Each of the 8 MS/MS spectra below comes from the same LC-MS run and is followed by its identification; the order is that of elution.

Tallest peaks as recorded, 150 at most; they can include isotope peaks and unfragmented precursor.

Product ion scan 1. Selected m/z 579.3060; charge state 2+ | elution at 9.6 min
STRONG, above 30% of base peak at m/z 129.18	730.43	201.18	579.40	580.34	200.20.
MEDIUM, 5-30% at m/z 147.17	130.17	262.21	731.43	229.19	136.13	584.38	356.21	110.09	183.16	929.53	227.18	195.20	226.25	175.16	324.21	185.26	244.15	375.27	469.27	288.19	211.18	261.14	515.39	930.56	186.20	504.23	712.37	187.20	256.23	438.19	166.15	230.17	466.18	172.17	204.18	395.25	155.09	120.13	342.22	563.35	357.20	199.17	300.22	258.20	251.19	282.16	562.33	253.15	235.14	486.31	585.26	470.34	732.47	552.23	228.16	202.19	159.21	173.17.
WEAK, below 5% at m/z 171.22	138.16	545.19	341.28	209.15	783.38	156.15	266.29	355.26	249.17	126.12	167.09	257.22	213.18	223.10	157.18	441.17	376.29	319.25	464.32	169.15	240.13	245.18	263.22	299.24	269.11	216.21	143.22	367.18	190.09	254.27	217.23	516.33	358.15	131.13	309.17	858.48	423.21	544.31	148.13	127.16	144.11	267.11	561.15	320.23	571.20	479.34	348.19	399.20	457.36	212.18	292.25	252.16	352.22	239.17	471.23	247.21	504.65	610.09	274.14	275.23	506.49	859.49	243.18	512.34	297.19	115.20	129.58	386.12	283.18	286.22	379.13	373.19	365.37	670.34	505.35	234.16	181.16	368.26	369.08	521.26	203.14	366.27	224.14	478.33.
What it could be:
1. EVAKPEELDK 99%
Interpreted peaks: 129.18: y1-H2O, 147.17: y1, 201.18: a2, 211.18: b2-H2O, 229.19: b2, 244.15: y2-H2O, 262.21: y2, 282.16: b3-H2O, 300.22: b3, 375.27: y3, 486.31: y4-H2O, 504.23: y4, 712.37: y6-H2O, 730.43: y6, 731.43: y6 isotope, 783.38: b7, 858.48: y7, 929.53: y8, 930.56: y8 isotope

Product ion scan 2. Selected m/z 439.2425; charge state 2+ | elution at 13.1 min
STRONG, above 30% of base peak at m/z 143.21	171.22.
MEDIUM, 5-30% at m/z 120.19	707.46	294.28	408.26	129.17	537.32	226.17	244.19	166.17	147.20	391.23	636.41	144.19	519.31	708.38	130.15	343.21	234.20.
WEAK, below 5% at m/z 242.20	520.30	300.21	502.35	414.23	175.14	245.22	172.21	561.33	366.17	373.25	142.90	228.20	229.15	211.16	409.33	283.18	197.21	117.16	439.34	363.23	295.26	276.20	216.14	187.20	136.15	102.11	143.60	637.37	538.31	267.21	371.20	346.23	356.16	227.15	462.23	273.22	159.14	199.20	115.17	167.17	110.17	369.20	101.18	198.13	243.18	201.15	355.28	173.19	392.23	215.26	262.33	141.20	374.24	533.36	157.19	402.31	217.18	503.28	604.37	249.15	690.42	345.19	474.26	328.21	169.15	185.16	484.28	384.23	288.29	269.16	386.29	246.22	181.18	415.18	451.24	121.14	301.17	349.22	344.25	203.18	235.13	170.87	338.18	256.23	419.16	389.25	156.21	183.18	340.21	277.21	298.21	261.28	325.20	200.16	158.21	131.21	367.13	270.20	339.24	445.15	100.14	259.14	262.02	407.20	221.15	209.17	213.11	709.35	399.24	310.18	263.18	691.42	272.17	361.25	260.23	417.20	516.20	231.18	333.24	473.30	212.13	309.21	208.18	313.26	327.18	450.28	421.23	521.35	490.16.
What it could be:
1. AVAVENFK 99%
Interpreted peaks: 120.19: imm F, 129.17: y1-H2O, 143.21: a2, 147.20: y1, 171.22: b2, 242.20: b3, 276.20: y2-H2O, 294.28: y2, 391.23: y3-NH3, 392.23: y3-NH3 isotope, 408.26: y3, 409.33: y3 isotope, 519.31: y4-H2O, 537.32: y4, 538.31: y4 isotope, 636.41: y5, 637.37: y5 isotope, 707.46: y6, 708.38: y6 isotope

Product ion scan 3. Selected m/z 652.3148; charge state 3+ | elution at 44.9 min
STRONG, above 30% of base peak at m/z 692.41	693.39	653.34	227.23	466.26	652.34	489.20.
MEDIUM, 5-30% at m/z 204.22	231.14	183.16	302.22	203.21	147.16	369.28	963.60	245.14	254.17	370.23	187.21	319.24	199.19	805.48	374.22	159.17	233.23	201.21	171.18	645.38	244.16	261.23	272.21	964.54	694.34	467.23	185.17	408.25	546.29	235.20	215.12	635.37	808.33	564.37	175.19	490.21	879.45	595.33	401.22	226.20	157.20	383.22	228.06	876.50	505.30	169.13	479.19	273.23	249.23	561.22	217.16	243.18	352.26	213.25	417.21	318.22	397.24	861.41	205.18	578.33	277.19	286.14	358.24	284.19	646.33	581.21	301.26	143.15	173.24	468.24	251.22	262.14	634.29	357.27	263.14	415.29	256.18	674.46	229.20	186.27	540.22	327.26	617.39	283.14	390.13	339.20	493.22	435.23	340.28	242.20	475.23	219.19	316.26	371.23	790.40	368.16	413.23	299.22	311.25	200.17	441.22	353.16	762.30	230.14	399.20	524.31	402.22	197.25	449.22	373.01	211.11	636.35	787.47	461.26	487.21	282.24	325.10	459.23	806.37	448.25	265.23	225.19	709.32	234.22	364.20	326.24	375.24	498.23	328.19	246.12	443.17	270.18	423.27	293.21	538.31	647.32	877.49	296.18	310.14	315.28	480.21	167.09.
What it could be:
1. TEAVDEYAISALPEFDGK 99%
Interpreted peaks: 147.16: y1, 187.21: y2-NH3, 203.21: a2, 204.22: y2, 231.14: b2, 284.19: b3-H2O, 301.26: y3-H2O, 302.22: b3, 319.24: y3, 383.22: b4-H2O, 401.22: b4, 448.25: y4-H2O, 449.22: y4-NH3, 466.26: y4, 467.23: y4 isotope, 578.33: y5-NH3, 595.33: y5, 645.38: b6, 692.41: y6, 693.39: y6 isotope, 787.47: y7-H2O, 790.40: b7-H2O, 805.48: y7, 806.37: y7 isotope, 808.33: b7, 861.41: b8-H2O, 876.50: y8, 877.49: y8 isotope, 879.45: b8, 963.60: y9, 964.54: y9 isotope

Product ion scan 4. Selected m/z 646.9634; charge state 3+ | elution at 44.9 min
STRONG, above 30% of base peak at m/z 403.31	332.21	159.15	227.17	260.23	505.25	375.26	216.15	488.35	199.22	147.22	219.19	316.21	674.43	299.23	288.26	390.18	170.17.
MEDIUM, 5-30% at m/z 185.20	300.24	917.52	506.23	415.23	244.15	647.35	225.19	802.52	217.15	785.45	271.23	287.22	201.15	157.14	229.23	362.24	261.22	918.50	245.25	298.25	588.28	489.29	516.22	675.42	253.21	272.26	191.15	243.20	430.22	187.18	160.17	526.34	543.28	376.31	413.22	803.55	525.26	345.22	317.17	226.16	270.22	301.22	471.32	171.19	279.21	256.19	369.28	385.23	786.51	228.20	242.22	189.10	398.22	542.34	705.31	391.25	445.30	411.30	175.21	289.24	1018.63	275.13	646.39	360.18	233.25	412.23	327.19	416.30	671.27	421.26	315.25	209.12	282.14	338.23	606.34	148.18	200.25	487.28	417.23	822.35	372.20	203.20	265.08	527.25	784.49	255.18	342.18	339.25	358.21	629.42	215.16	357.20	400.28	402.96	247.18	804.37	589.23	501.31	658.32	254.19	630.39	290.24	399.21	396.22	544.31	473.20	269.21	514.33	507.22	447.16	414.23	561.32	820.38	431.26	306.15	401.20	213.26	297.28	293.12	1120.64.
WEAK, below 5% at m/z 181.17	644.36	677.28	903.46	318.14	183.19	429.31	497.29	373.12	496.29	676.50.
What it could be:
1. WEPEYDTTDQWLDIK 99%
Interpreted peaks: 147.22: y1, 159.15: imm W, 242.22: y2-H2O, 243.20: y2-NH3, 260.23: y2, 288.26: a2, 316.21: b2, 358.21: y3-NH3, 375.26: y3, 376.31: y3 isotope, 385.23: a3, 413.22: b3, 471.32: y4-NH3, 488.35: y4, 489.29: y4 isotope, 542.34: b4, 674.43: y5, 675.42: y5 isotope, 705.31: b5, 784.49: y6-H2O, 785.45: y6-NH3, 786.51: y6-NH3 isotope, 802.52: y6, 803.55: y6 isotope, 820.38: b6, 917.52: y7, 918.50: y7 isotope, 1018.63: y8

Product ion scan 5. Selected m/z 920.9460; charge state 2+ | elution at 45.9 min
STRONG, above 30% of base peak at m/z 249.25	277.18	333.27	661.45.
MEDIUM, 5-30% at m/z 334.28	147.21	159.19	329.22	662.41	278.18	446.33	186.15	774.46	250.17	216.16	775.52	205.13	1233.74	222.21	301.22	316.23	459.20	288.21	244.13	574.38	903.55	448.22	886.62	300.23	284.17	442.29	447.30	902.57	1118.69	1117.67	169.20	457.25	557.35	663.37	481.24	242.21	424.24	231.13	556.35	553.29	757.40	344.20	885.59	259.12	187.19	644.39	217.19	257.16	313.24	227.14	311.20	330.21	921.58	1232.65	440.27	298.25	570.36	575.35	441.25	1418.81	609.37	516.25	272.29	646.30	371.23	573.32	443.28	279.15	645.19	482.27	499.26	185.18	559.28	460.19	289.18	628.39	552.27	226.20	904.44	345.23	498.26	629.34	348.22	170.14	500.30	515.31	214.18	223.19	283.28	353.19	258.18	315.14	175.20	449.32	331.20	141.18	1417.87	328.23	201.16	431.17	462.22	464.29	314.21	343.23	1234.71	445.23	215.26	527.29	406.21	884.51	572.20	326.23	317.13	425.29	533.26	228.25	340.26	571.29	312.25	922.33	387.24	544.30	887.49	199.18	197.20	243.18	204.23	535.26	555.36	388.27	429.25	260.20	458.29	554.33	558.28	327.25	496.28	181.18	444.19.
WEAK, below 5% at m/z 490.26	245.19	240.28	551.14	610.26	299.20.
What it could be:
1. FEFGQDSQQISQLWK 99%
Interpreted peaks: 147.21: y1, 159.19: imm W, 249.25: a2, 259.12: b2-H2O, 277.18: b2, 316.23: y2-NH3, 333.27: y2, 406.21: b3-H2O, 424.24: b3, 446.33: y3, 481.24: b4, 556.35: y4-H2O, 557.35: y4-NH3, 558.28: y4-NH3 isotope, 574.38: y4, 609.37: b5, 644.39: y5-NH3, 661.45: y5, 662.41: y5 isotope, 774.46: y6, 884.51: y7-H2O, 902.57: y7, 1117.67: y9, 1232.65: y10

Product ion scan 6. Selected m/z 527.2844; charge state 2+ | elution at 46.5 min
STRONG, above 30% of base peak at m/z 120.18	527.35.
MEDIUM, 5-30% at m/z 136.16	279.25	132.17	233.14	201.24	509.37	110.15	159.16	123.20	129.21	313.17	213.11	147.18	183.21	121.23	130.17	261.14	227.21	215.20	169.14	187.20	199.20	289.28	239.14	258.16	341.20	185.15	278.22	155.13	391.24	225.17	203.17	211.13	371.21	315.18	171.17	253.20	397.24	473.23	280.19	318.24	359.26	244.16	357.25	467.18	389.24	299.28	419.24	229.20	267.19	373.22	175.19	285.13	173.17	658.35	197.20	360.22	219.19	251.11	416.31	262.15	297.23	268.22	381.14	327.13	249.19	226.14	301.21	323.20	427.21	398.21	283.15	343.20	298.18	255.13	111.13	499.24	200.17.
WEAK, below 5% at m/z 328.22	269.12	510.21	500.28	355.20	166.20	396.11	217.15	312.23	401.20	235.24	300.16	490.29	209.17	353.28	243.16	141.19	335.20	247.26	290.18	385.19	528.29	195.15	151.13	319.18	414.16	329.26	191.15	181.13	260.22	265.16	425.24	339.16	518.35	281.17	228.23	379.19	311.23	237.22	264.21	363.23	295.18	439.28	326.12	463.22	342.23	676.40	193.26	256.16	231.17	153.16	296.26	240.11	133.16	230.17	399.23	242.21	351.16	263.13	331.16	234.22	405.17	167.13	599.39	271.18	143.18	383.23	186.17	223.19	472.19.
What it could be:
1. TGVTGPYVFL 85%
Interpreted peaks: 120.18: imm F, 132.17: y1, 136.16: imm Y, 159.16: b2, 258.16: b3, 261.14: y2-H2O, 279.25: y2, 359.26: b4, 416.31: b5, 676.40: b7

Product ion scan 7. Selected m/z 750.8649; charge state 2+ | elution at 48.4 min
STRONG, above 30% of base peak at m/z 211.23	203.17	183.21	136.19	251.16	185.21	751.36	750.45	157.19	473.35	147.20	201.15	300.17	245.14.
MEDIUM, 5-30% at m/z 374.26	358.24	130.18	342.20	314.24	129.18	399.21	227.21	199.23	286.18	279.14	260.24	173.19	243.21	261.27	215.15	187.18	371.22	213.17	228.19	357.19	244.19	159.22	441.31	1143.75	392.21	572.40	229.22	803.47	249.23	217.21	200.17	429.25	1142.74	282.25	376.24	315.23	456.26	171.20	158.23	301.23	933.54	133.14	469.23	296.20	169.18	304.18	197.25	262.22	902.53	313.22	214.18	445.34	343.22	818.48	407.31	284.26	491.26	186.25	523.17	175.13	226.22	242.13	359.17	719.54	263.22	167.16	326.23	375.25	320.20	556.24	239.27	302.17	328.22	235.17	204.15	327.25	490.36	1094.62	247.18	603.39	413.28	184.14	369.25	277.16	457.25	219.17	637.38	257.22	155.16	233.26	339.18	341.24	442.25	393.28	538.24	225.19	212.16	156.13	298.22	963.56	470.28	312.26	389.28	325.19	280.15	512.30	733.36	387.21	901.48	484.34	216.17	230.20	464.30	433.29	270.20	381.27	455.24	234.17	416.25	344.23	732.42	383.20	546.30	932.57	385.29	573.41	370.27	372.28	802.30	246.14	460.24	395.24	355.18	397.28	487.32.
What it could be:
1. FMQMDEFVVNLK 90%
Interpreted peaks: 147.20: y1, 251.16: a2, 260.24: y2, 279.14: b2, 374.26: y3, 389.28: b3-H2O, 407.31: b3, 473.35: y4, 538.24: b4, 572.40: y5, 719.54: y6, 963.56: y8, 1094.62: y9

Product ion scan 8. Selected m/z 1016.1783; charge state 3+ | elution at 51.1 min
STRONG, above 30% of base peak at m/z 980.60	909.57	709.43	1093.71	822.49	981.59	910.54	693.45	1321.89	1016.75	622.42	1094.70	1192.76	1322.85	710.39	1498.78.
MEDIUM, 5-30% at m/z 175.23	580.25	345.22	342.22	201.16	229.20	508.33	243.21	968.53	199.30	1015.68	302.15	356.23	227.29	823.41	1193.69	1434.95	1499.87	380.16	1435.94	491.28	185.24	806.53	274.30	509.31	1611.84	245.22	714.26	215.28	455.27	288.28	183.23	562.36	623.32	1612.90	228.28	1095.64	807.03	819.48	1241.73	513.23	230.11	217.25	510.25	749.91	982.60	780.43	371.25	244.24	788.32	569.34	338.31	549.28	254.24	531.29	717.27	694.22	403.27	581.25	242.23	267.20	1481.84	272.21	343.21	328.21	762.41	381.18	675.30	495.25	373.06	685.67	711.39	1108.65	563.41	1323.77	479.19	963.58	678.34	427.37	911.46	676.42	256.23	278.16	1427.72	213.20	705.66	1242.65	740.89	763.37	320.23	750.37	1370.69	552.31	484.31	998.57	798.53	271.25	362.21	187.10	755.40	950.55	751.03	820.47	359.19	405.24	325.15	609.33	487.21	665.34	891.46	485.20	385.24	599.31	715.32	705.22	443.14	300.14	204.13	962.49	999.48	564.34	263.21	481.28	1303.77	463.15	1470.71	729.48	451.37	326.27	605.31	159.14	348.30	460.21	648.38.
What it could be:
1. ELHEAISGMGTDEGALIEVLASLSNYGIR picked at isotope +1 99%
Interpreted peaks: 175.23: y1, 215.28: a2, 243.21: b2, 271.25: y2-NH3, 288.28: y2, 345.22: y3, 362.21: b3-H2O, 481.28: a4, 491.28: b4-H2O or y4-NH3, 508.33: y4, 513.23: b10^2+, 562.36: b5-H2O, 622.42: y5, 623.32: y5 isotope, 693.45: b6, 709.43: y6, 710.39: y6 isotope, 740.89: b15-H2O^2+, 749.91: b15^2+, 780.43: b7, 806.53: b16^2+, 819.48: b8-H2O, 820.47: b8-H2O isotope, 822.49: y7, 823.41: y7 isotope, 891.46: y8-H2O, 909.57: y8, 910.54: y8 isotope, 950.55: b9-H2O, 962.49: y9-H2O, 963.58: y9-NH3, 968.53: b9, 980.60: y9, 981.59: y9 isotope, 1093.71: y10, 1094.70: y10 isotope, 1108.65: b11-H2O, 1192.76: y11, 1193.69: y11 isotope, 1241.73: b12, 1242.65: b12 isotope, 1303.77: y12-H2O, 1321.89: y12, 1322.85: y12 isotope, 1370.69: b13, 1427.72: b14, 1434.95: y13, 1435.94: y13 isotope, 1498.78: b15, 1499.87: b15 isotope, 1611.84: b16, 1612.90: b16 isotope

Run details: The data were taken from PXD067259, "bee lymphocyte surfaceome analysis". The sample was obtained from Apis mellifera. Recorded for this sample: material: hemocytes; extract: cell-surface tryptic shaving peptides. The protein sample was treated with trypsin for digestion. Setup: Orbitrap Exploris 240, HCD. Expect fragment mass errors of up to 0.5 m/z.